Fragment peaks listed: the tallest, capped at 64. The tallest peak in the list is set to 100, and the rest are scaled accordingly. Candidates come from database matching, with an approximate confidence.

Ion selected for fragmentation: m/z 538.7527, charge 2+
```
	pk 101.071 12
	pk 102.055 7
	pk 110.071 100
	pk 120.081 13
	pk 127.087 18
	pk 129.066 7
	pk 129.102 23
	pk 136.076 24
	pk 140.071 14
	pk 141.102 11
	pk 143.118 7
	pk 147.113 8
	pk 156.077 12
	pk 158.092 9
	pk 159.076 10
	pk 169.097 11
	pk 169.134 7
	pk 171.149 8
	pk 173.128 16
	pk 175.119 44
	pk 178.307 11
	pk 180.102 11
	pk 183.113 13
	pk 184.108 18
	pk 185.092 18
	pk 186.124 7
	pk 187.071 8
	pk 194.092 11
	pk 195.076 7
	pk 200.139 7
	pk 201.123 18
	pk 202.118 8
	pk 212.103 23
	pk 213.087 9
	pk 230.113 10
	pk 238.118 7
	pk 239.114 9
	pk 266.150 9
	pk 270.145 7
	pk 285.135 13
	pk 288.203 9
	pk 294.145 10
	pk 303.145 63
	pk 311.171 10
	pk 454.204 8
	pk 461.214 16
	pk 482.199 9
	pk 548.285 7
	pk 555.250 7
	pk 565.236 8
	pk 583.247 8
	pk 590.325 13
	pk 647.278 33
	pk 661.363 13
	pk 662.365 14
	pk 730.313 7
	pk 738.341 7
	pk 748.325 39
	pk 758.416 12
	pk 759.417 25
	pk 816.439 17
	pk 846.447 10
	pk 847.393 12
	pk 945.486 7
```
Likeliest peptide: QTVTGEGTHF, probability 99%
Chemical formula: C46H69N13O17 | Calculated monoisotopic mass: 1075.4934 Da | Explained intensity: 40% | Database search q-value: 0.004 | Specificity: one end was not made by the enzyme
Fragment ions: 101.07: a1; 102.06: immonium E; 110.07: immonium H; 120.08: immonium F; 202.12: a2; 212.10: b2-18; 213.09: b2-17; 230.11: b2; 285.14: y2-18; 303.15: y2; 311.17: b3-18; 461.21: y4; 647.28: y6; 730.31: y7-18; 748.33: y7; 847.39: y8

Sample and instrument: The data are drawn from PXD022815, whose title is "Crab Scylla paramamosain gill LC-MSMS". Sample: Scylla paramamosain. Proteins were proteolysed with trypsin. Measured on Orbitrap Fusion Lumos (HCD).